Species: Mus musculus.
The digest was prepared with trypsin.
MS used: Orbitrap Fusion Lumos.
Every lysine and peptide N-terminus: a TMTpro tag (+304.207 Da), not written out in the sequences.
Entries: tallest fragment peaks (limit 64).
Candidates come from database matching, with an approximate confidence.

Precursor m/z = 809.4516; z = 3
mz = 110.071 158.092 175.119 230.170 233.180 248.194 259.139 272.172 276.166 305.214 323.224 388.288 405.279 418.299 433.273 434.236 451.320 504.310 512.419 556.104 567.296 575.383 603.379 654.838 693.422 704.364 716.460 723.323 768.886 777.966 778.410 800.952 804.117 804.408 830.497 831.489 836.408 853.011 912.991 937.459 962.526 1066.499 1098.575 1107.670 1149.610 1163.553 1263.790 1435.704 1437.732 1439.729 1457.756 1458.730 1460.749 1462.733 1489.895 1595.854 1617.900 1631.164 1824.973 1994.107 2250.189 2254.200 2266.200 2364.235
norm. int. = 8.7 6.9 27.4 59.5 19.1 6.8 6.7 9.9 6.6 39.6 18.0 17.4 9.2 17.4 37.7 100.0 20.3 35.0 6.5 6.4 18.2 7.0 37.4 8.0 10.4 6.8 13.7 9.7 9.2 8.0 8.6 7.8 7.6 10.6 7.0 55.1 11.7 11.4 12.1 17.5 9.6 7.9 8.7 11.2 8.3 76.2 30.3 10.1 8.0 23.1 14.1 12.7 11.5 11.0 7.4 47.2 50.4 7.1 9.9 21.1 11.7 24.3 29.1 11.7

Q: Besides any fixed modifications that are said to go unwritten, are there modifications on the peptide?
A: No.

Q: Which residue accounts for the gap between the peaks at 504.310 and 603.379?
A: For a gap of 99.069, the match is valine (V), with residue mass 99.068.

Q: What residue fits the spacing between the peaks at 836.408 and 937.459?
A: The peaks are 101.051 apart, matching threonine (T) with residue mass 101.048.

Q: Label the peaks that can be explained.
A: 175.119 (y(1) +R), 276.166 (y(2) +T), 434.236 (y(4) +AS), 723.323 (y(7) +SSD), 836.408 (y(8) +L), 937.459 (y(9) +T), 1066.499 (y(10) +E), 1163.553 (y(11) +P), 1595.854 (y(12) +K), 433.273 (b(1) +Q), 504.310 (b(2) +A), 603.379 (b(3) +V), 716.460 (b(4) +L), 831.489 (b(5) +D), 1263.790 (b(6) +K), 1489.895 (b(8) +PE), 158.092 (y(1)-NH3), 259.139 (y(2)-NH3), 405.279 (a(1)), 575.383 (a(3)), 305.214 (cleaved tag)

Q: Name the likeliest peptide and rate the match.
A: QAVLDKPETLSSDASTR
Probability: 99%

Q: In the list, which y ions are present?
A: y1, y2, y4, y7, y8, y9, y10, y11 and y12.